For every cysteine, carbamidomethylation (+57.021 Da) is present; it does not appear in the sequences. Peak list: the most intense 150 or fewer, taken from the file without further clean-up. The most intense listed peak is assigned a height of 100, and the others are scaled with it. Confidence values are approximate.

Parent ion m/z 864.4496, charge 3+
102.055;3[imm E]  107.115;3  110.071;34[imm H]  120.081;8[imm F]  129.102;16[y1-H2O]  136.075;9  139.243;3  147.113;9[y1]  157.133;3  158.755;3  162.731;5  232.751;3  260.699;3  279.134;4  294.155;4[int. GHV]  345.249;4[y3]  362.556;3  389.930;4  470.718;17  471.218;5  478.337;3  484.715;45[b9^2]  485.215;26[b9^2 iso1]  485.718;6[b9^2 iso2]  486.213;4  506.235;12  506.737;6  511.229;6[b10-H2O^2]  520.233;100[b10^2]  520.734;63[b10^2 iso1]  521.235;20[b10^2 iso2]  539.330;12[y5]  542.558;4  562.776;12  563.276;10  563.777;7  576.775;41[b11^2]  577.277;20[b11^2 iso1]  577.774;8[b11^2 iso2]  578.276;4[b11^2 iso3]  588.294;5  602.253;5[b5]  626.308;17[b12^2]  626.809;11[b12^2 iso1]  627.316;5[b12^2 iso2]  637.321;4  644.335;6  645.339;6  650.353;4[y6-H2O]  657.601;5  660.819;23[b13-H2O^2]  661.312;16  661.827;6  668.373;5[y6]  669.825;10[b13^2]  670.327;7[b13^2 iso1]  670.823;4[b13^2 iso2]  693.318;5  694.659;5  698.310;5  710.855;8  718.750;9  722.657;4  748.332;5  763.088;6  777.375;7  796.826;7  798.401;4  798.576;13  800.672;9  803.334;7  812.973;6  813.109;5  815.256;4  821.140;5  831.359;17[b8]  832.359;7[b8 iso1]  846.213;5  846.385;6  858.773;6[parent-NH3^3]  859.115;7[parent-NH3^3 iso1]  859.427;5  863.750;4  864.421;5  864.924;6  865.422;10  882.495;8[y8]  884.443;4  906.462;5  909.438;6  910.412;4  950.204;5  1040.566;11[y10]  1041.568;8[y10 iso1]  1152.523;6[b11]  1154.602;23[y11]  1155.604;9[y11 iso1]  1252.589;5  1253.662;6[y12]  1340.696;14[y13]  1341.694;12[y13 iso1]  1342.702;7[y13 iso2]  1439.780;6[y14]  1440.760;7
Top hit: FSTHESAAHAIVSVNGTTIEGHVVK 0.99
Mods: none
Chemical formula: C113H179N33O37
From protein: Nucleolysin TIAR (TIAL1, Q01085)
Location: 247-271
Order not shown by the fragments: F1-E5, S6-A8, G16-T17, T18-I19, G21-H22

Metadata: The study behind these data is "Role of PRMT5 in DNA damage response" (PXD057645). Organism of origin: Homo sapiens. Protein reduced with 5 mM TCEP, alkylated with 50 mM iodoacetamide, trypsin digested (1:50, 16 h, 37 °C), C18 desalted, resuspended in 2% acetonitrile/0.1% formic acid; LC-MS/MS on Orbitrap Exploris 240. Sample conditions: treatment: untreated. The peptides come from proteins digested with trypsin. Tandem mass spectra were obtained on Orbitrap Exploris 240 by means of HCD fragmentation.